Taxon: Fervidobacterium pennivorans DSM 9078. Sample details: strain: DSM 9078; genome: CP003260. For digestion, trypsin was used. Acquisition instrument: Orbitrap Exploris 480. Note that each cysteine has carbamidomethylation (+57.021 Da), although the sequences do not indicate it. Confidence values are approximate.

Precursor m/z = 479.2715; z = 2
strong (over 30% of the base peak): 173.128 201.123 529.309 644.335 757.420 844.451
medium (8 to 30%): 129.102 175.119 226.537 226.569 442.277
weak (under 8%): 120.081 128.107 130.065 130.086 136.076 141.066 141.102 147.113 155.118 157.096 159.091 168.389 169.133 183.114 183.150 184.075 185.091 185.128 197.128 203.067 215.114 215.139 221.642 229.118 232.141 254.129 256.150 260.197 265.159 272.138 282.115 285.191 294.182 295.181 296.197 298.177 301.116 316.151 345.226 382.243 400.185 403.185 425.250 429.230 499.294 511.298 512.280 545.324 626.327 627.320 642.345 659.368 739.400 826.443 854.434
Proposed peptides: {"ISIDSPLGR": 0.99}
PTMs: none | Formula: C41H72N12O14 | Theoretical neutral mass: 956.5291 Da | Backbone bonds with an ion: 8 of 8 | Precursor neutral mass: 956.528 Da | Residues the ladder does not order: none
Fragment annotation: int SP-CO at 157.096, a2 at 173.128, y1 at 175.119, b2-H2O at 183.114, int SP at 185.091, b2 at 201.123, int DS at 203.067, y2-NH3 at 215.114, y4++ at 221.642, int ID at 229.118, y2 at 232.141, y5-H2O++ at 256.150, y5++ at 265.159, b3-H2O at 296.197, int SPL at 298.177, int SID at 316.151, y3 at 345.226, int SIDS at 403.185, y4-NH3 at 425.250, b4 at 429.230, y4 at 442.277, y5-H2O at 511.298, y5-NH3 at 512.280, y5 at 529.309, y6-H2O at 626.327, y6 at 644.335, y7 at 757.420, y8-H2O at 826.443, y8 at 844.451